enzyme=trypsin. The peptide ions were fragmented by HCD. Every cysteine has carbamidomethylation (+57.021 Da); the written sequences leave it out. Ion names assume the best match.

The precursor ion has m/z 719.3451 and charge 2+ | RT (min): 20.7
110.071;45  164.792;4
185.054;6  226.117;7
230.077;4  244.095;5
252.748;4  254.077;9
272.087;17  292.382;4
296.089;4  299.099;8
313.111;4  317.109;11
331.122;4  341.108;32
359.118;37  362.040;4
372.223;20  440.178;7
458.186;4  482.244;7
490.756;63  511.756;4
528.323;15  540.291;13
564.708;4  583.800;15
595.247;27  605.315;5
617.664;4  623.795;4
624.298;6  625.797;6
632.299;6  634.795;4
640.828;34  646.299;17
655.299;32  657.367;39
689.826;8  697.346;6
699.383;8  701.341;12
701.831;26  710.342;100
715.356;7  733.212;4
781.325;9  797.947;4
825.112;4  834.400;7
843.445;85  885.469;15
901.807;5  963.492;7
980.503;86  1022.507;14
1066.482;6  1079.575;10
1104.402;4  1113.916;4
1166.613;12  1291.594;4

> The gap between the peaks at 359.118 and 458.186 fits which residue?
The separation is 99.068, consistent with valine (V) at residue mass 99.068.

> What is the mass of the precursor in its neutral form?
Applying (m/z − 1.00728) × 2 yields 1436.676 Da.

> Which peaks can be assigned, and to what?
{"372.223": "y(3)", "528.323": "y(4)", "657.367": "y(5)", "843.445": "y(6)", "980.503": "y(7)", "490.756": "y(7)²⁺", "1079.575": "y(8)", "540.291": "y(8)²⁺", "1166.613": "y(9)", "583.800": "y(9)²⁺", "640.828": "y(10)²⁺", "272.087": "b(2)", "359.118": "b(3)", "458.186": "b(4)", "595.247": "b(5)", "781.325": "b(6)", "1291.594": "b(10)", "646.299": "b(10)²⁺", "482.244": "y(7)-NH3²⁺", "254.077": "b(2)-H2O", "341.108": "b(3)-H2O", "440.178": "b(4)-H2O", "244.095": "a(2)", "331.122": "a(3)", "710.342": "prec-H2O²⁺", "226.117": "internal PQ", "110.071": "Imm-H"}

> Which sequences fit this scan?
{"(+42.01)-DNSVHWERPQK": 0.99}